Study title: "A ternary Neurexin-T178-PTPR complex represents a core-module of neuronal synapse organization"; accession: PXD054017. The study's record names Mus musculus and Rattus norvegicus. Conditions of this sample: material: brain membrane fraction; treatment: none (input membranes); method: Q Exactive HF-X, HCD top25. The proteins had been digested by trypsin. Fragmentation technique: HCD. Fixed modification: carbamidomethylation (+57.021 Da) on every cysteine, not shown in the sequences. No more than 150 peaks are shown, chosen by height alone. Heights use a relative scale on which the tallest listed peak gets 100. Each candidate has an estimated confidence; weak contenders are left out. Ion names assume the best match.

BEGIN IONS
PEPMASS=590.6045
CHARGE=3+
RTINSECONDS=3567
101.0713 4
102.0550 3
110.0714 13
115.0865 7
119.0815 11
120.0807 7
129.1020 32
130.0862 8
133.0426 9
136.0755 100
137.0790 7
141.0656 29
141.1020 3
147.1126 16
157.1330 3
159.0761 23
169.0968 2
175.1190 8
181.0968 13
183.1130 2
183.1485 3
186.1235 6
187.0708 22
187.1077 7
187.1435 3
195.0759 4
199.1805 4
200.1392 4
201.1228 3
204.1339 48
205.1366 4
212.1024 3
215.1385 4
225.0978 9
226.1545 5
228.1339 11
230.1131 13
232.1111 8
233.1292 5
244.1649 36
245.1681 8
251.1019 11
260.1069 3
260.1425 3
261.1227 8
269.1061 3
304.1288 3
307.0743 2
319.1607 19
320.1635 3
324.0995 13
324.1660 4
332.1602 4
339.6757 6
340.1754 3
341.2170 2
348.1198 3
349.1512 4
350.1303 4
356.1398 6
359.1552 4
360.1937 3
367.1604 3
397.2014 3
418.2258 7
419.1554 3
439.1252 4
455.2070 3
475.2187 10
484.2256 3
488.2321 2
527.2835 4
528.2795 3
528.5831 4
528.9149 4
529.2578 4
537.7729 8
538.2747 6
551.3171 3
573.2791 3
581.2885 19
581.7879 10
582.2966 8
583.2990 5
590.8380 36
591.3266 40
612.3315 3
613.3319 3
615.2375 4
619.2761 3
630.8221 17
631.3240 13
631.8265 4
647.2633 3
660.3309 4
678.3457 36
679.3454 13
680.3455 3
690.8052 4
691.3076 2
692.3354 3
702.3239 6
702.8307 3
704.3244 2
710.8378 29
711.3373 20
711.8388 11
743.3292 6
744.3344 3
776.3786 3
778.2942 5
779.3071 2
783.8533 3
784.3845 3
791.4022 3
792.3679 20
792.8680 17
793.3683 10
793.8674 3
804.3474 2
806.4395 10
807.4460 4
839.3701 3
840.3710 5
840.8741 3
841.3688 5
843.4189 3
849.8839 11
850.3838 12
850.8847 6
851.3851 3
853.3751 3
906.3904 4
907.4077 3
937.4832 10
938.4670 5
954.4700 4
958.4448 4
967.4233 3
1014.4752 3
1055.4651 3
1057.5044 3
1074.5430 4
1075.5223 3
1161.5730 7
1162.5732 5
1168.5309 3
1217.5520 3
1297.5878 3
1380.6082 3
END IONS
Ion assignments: 147.11 -> y1 +K; 204.13 -> y2 +G; 319.16 -> y3 +D; 418.23 -> y4 +V; 581.29 -> y5 +Y; 678.35 -> y6 +P; 339.68 -> y6 2+; 806.44 -> y7 +K; 937.48 -> y8 +M; 1074.54 -> y9 +H; 537.77 -> y9 2+; 1161.57 -> y10 +S; 630.82 -> y11 2+ +V; 710.84 -> y12 2+ +C; 792.37 -> y13 2+ +Y; 528.58 -> y13 3+; 849.88 -> y14 2+ +D; 187.07 -> b2 +AD; 350.13 -> b3 +Y; 129.10 -> y1-H2O; 130.09 -> y1-NH3; 186.12 -> y2-H2O; 187.11 -> y2-NH3; 660.33 -> y6-H2O; 1057.50 -> y9-NH3; 529.26 -> y9-NH3 2+; 702.32 -> y12-NH3 2+; 841.37 -> y14-NH3 2+; 159.08 -> a2; 225.10 -> internal SH; 226.15 -> internal KP; 232.11 -> internal CV-CO; 233.13 -> internal PY-CO; 260.11 -> internal CV; 260.14 -> internal MK; 261.12 -> internal PY; 269.11 -> internal HM; 324.10 -> internal YC; 324.17 -> internal VSH; 356.14 -> internal SHM; 360.19 -> internal PYV; 397.20 -> internal HMK; 439.13 -> internal DYC; 455.21 -> internal VSHM; 475.22 -> internal PYVD; 484.23 -> internal SHMK; 110.07 -> H immonium; 133.04 -> C(cam) immonium; 136.08 -> Y immonium; 137.08 -> Y immonium M+1; 205.14 -> y2 M+1; 320.16 -> y3 M+1; 340.18 -> y6 2+ M+1; 528.91 -> y13 3+ M+1; 538.27 -> y9 2+ M+1; 582.30 -> y5 M+1; 583.30 -> y5 M+2; 631.32 -> y11 2+ M+1; 631.83 -> y11 2+ M+2; 679.35 -> y6 M+1; 680.35 -> y6 M+2; 702.83 -> y12-NH3 2+ M+1; 711.34 -> y12 2+ M+1; 711.84 -> y12 2+ M+2; 792.87 -> y13 2+ M+1; 793.37 -> y13 2+ M+2; 793.87 -> y13 2+ M+3; 807.45 -> y7 M+1; 850.38 -> y14 2+ M+1; 850.88 -> y14 2+ M+2; 851.39 -> y14 2+ M+3; 1162.57 -> y10 M+1
Proposed peptide: ADYCVSHMKPYVDGK (99%)
Elemental formula: C77H116N20O24S2 | Precursor mass error: +0.2 ppm | Cleavages seen: 14 of 14 | Neutral mass: 1768.792 Da | Peptide ends: one end was not made by the enzyme